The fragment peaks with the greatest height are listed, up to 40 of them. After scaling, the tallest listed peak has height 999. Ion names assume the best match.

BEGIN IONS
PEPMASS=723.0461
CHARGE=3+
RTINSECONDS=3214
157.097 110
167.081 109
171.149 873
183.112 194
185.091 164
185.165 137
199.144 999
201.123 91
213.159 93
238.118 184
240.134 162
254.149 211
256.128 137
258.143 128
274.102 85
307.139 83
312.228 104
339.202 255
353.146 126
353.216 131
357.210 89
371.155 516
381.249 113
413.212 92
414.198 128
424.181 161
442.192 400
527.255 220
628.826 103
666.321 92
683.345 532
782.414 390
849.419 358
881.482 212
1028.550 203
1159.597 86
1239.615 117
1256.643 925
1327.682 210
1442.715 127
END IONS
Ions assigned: 413.212 -> y3+ +HEK, 527.255 -> y4+ +N, 683.345 -> y6+ +GV, 782.414 -> y7+ +V, 881.482 -> y8+ +V, 1028.550 -> y9+ +F, 1159.597 -> y10+ +M, 1256.643 -> y11+ +P, 628.826 -> y11++, 1327.682 -> y12+ +A, 1442.715 -> y13+ +D, 849.419 -> y16++ +PSA, 199.144 -> b2+ +VV, 312.228 -> b3+ +I, 258.143 -> y2-H2O+, 666.321 -> y6-NH3+, 1239.615 -> y11-NH3+, 381.249 -> b4-H2O+, 171.149 -> a2+, 157.097 -> internal VG, 167.081 -> internal PS-H2O, 183.112 -> internal IS-H2O, 185.091 -> internal PS, 185.165 -> internal VI-CO, 201.123 -> internal IS, 213.159 -> internal VI, 238.118 -> internal SAP-H2O, 256.128 -> internal SAP, 274.102 -> internal SAD, 371.155 -> internal PSAD, 442.192 -> internal PSADA
Leading candidate: VVISAPSADAPMFVVGVNHEK - confident
Mods: none | Monoisotopic mass: 2166.1143 Da | Mass error: +1.0 ppm | Explained intensity: 86% | Bonds covered: 13 of 20

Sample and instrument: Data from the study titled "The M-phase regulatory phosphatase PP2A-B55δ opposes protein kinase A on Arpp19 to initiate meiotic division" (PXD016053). Sample from Xenopus laevis. The digestion used trypsin. Instrument used: Q Exactive Plus.